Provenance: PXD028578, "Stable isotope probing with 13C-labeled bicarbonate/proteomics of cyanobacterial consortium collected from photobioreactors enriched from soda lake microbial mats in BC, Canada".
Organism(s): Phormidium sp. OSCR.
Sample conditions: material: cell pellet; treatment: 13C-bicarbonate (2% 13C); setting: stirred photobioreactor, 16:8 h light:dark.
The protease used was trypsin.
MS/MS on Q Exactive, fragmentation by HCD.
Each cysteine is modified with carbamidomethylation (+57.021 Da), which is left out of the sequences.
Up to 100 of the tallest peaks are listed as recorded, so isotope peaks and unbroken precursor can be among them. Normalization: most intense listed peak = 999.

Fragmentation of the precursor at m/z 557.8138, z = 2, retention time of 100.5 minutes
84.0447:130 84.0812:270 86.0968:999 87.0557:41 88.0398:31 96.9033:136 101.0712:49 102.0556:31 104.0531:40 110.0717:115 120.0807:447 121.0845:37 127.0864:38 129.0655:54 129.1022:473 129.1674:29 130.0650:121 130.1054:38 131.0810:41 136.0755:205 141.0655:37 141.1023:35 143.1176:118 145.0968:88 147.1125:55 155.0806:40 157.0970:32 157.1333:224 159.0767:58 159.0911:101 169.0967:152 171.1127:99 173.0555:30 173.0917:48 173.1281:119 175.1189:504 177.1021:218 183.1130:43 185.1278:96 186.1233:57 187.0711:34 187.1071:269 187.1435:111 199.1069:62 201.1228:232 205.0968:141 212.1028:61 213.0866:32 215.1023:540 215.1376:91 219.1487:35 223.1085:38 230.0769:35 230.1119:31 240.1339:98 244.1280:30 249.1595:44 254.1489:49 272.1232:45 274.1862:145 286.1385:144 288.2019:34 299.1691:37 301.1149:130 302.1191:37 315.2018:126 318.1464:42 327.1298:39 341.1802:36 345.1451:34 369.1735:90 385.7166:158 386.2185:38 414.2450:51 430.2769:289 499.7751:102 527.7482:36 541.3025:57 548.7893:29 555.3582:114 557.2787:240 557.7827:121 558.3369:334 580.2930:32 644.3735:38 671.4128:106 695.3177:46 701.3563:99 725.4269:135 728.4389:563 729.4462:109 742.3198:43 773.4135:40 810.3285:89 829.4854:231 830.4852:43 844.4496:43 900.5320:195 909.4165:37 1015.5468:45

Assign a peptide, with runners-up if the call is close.
VN[Deamidated]ATGLQGVVR
Estimated confidence: 99%

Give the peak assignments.
175.12 y1 +R; 274.19 y2 +V; 430.28 y4 +GV; 671.41 y6 +LQ; 728.44 y7 +G; 829.49 y8 +T; 900.53 y9 +A; 1015.55 y10 +N[Deamidated]; 215.10 b2 +VN[Deamidated]; 286.14 b3 +A; 541.30 y5-NH3; 369.17 b4-H2O; 187.11 a2; 212.10 internal ATG-H2O; 230.11 internal ATG; 299.17 internal GLQ; 84.04 imm(Q-NH3); 86.10 imm(L/I); 101.07 imm(Q); 729.45 y7 isotope; 830.49 y8 isotope

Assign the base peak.
Identity of m/z 86.0968: imm(L/I) - the immonium ion of leucine or isoleucine.